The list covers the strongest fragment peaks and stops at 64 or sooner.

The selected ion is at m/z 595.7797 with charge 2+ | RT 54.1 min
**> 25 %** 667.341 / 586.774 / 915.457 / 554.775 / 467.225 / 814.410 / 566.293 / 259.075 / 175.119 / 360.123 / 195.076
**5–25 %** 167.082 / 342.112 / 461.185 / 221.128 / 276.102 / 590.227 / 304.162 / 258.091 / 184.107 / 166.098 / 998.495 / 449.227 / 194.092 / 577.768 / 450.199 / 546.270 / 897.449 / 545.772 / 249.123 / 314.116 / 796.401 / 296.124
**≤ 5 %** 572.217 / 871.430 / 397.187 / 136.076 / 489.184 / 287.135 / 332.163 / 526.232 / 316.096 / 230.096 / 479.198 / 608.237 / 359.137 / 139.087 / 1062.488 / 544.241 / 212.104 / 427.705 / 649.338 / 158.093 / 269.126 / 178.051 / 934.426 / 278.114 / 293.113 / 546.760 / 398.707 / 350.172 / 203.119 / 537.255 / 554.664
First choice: QM(ox)TFTVYER (99%)
Formula: C52H79N13O17S; Calculated mass: 1189.5438 Da; Share of listed intensity explained: 70%; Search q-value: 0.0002; Source protein: Vitellogenin (RvY_01073-1, A0A1D1UL42); Protein positions: 1236-1244; Protein's organism: Ramazzottius varieornatus
Peak annotations: y5 667.341; prec-H2O++ 586.774; y7 915.457; y3 467.225; y6 814.410; y4 566.293; b2-NH3 259.075; y1 175.119; b3-NH3 360.123; int TF-CO 221.128; b2 276.102; y2 304.162; b2-H2O 258.091; y8-CH4SO 998.495; y7-H2O++ 449.227; y3-NH3 450.199; y7-H2O 897.449; int TF 249.123; y6-H2O 796.401; Y immonium 136.076; y2-NH3 287.135; int TFT-H2O 332.163; b5-NH3 608.237; b3-H2O 359.137; y8 1062.488; b2-CH4SO 212.104; y1-NH3 158.093; int YE 293.113; y6-H2O++ 398.707; int TFT 350.172

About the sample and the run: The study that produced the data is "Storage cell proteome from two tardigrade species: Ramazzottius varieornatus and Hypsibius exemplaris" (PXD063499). Species in the dataset: Ramazzottius varieornatus and Hypsibius exemplaris. Storage cells from 100 starved adults per replicate isolated in HBSS, filtered (35 µm), processed with iST kit (lysis, trypsin digestion); nanoLC C18 120 min gradient, Orbitrap Exploris 480 with FAIMS (CV -45/-60), DDA HCD. Experimental condition: material: storage cells; treatment: starved 48 h. For digestion, trypsin was used. These are HCD spectra acquired on Orbitrap Exploris 480.